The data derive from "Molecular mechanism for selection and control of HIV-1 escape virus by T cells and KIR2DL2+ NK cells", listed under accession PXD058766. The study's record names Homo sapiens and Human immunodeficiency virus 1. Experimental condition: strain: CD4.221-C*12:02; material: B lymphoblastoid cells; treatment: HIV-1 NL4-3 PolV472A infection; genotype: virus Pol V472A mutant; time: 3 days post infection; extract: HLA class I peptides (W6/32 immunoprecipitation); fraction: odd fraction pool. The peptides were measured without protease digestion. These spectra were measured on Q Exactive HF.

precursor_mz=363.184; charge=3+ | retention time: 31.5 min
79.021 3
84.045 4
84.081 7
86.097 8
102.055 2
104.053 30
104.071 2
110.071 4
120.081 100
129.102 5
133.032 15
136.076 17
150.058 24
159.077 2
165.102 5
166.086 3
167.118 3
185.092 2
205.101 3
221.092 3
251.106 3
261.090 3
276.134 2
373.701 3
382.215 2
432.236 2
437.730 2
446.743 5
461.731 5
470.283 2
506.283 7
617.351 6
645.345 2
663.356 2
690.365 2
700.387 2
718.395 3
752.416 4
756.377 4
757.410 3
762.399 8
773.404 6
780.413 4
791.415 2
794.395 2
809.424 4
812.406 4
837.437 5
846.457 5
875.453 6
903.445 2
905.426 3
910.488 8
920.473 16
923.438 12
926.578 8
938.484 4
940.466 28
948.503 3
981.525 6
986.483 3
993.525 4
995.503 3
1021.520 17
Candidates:
- FQRGKYGTM | 0.99
Calculated mass: 1086.5280 Da
From protein: GTPase IMAP family member 5 (GIMAP5, Q96F15)
Organism: Homo sapiens
Fragment matches:
imm Q-NH3	84.05
imm K-NH3	84.08
imm M	104.05
imm F	120.08
imm Y	136.08
y(1)+	150.06
GT internal	159.08
YG internal	221.09
y(2)+	251.11
b(2)+	276.13
b(3)+	432.24
y(8)-H2O++	461.73
QRGK internal	470.28
b(5)+	617.35
a(6)+	752.42
b(6)-H2O+	762.40
b(6)+	780.41
y(7)-H2O+	794.40
y(7)+	812.41
b(7)+	837.44
a(8)+	910.49
b(8)-H2O+	920.47
y(8)-NH3+	923.44
b(8)+	938.48
y(8)+	940.47